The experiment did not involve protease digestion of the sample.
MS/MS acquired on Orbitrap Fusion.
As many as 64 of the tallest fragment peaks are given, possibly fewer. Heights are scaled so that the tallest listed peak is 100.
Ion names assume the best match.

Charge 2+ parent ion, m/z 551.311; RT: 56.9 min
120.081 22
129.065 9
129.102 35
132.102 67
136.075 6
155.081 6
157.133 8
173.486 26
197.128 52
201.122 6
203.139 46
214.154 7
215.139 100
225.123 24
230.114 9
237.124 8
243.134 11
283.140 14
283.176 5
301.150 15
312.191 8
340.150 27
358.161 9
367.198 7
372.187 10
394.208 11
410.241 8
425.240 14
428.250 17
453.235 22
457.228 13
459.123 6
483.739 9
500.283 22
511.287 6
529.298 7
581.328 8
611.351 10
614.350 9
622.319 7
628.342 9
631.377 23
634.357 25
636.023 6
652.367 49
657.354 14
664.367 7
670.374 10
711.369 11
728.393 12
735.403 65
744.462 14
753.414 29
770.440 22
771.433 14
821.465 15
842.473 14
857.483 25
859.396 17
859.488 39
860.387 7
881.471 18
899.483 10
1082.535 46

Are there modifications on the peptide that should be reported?
No.

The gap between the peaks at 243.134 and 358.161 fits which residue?
The separation is 115.027, consistent with aspartate (D) at residue mass 115.027.

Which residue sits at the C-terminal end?
Leucine or isoleucine, L/I.

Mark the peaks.
y_1 132.10; y_2 203.14; y_6 631.38; y_7 744.46; y_8 859.49; b_2 243.13; b_3 358.16; b_6 670.37; b_8 899.48; y_6-NH3 614.35; b_2-H2O 225.12; b_3-H2O 340.15; b_4-H2O 453.24; b_5-H2O 581.33; b_6-H2O 652.37; b_7-H2O 753.41; b_8-H2O 881.47; a_2 215.14; internal TQ 230.11; internal ATQ-H2O 283.14; internal ATQ 301.15; internal ATQA 372.19; internal DLKA 428.25

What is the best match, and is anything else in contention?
{"ELDLKATQAL": "secure, 99%"}

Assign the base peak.
m/z 215.139 is a_2: the first 2 residues (EL), charge 1+, minus CO.

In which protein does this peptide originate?
Eukaryotic initiation factor 4A-I (EIF4A1, P60842), residues 95 to 104.